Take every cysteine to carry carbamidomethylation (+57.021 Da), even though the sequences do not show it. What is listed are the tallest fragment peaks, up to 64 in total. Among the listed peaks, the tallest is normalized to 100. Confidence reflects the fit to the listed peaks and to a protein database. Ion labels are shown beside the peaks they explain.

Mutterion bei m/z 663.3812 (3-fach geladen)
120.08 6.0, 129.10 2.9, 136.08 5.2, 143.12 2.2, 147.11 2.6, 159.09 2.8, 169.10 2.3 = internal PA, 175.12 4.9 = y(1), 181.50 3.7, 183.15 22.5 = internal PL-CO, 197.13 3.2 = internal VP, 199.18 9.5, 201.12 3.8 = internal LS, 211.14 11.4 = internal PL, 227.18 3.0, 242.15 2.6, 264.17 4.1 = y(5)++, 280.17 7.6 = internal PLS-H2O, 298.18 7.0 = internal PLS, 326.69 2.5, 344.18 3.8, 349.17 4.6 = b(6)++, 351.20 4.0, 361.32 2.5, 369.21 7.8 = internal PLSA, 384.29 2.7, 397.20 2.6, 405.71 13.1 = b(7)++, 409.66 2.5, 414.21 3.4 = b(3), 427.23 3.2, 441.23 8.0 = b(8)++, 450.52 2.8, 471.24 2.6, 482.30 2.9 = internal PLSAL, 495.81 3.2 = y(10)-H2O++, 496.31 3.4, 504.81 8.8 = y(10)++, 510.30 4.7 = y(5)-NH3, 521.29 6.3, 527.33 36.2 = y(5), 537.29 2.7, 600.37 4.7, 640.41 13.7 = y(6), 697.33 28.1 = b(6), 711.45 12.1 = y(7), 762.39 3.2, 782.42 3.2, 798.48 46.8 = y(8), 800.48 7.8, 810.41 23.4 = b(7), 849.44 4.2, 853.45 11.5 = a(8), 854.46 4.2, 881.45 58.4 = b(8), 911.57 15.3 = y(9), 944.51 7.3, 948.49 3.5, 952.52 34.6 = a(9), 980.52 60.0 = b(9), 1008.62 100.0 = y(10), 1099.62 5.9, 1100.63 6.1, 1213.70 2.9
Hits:
1. RQEGPELAVPLSALPALAR | high, 99%
Molecular formula: C88H150N26O26; Monoisotopic mass: 1987.1215 Da; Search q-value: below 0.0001; Source protein: Uncharacterized protein (TGME49_258970, S8F418); Taxon: Toxoplasma gondii; Precursor neutral mass: 1987.122 Da; Order not fixed by the main ion series: R1-E3, G4-E6, P15-A18

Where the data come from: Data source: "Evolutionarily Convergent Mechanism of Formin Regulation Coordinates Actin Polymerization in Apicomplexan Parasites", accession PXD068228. The sample derives from Toxoplasma gondii ME49. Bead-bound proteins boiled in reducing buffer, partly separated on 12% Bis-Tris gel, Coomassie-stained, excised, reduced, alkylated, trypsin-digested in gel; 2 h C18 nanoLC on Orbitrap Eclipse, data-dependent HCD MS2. Sample details: strain: ME49; extract: in-gel tryptic digest. Protease: trypsin. Run on Orbitrap Eclipse.